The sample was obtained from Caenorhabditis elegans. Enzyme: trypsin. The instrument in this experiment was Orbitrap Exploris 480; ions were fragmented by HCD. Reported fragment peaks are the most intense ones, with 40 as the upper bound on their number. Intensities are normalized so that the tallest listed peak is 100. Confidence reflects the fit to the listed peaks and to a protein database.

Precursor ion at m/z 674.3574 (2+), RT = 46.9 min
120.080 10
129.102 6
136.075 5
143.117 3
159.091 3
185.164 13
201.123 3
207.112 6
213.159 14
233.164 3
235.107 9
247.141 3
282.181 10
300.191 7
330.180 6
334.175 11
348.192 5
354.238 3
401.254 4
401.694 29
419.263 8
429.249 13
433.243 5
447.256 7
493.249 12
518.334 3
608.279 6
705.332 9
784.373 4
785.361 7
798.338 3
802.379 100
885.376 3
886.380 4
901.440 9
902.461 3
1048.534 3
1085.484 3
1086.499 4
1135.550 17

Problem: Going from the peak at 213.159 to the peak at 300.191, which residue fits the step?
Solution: For a gap of 87.032, the match is serine (S), with residue mass 87.032.

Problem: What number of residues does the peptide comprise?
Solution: Length: 12 residues.

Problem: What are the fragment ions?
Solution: 493.249 [y4] | 608.279 [y5] | 705.332 [y6] | 802.379 [y7] | 401.694 [y7(2+)] | 901.440 [y8] | 1048.534 [y9] | 1135.550 [y10] | 213.159 [b2] | 300.191 [b3] | 447.256 [b4] | 784.373 [y7-H2O] | 785.361 [y7-NH3] | 282.181 [b3-H2O] | 429.249 [b4-H2O] | 185.164 [a2] | 419.263 [a4] | 201.123 [int LS] | 207.112 [int SF-CO] | 235.107 [int SF] | 247.141 [int FV] | 330.180 [int LSF-H2O] | 334.175 [int SFV] | 348.192 [int LSF] | 120.080 [imm F]

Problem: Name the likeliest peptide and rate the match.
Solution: VLSFVPPDGNFR (99%)

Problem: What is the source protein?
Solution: MHD domain-containing protein (apm-3, Q20736), residues 247 to 258.

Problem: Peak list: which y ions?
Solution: y4, y5, y6, y7, y8, y9 and y10.

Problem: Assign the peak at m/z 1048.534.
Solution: Assignment for m/z 1048.534: y9, i.e. the last 9 residues (FVPPDGNFR), charge 1+.

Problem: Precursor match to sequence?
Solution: The calculated m/z is 674.3564, so the error is +1.5 ppm.